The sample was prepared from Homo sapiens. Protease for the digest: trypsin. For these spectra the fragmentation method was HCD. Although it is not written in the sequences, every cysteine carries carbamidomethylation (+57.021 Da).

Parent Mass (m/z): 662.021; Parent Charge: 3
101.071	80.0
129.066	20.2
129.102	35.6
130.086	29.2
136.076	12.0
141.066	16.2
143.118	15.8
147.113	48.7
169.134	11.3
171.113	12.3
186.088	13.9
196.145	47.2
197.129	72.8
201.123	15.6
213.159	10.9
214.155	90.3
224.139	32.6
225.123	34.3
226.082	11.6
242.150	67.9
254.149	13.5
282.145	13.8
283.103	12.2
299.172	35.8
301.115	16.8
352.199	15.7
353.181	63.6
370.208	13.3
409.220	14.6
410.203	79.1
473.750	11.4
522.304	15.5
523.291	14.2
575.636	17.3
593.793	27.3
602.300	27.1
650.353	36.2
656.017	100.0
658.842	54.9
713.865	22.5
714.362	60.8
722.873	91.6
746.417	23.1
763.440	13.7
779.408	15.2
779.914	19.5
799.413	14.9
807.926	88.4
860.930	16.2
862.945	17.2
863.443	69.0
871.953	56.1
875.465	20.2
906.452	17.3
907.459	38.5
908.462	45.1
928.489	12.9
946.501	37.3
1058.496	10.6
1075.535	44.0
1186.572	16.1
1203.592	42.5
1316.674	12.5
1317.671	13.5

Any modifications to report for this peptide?
No, none to report.

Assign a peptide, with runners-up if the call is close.
QLQGIQIQEAETRDQVK (99%)

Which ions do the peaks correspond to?
  101.071 a(1)
  129.102 y(1)-H2O
  130.086 y(1)-NH3
  143.118 int. GI-CO
  147.113 y(1)
  171.113 int. GI
  186.088 int. QG
  214.155 a(2)
  224.139 b(2)-H2O
  225.123 b(2)-NH3
  242.150 b(2)
  299.172 int. LQG
  352.199 b(3)-H2O
  353.181 b(3)-NH3
  370.208 b(3)
  409.220 b(4)-H2O
  410.203 b(4)-NH3
  473.750 y(8)^2+
  522.304 b(5)-H2O
  523.291 b(5)-NH3
  593.793 y(10)-NH3^2+
  602.300 y(10)^2+
  650.353 b(6)-H2O
  656.017 parent-H2O^3+
  658.842 y(11)^2+
  713.865 y(12)-H2O^2+
  714.362 y(12)-NH3^2+
  722.873 y(12)^2+
  746.417 y(6)
  763.440 b(7)-H2O
  779.408 y(13)^2+
  779.914 y(13)^2+ isotope
  799.413 y(14)-NH3^2+
  807.926 y(14)^2+
  860.930 b(15)-H2O^2+
  862.945 y(15)-H2O^2+
  863.443 y(15)-NH3^2+
  871.953 y(15)^2+
  875.465 y(7)
  928.489 y(16)^2+
  946.501 y(8)
  1058.496 y(9)-NH3
  1075.535 y(9)
  1186.572 y(10)-NH3
  1203.592 y(10)
  1316.674 y(11)
  1317.671 y(11) isotope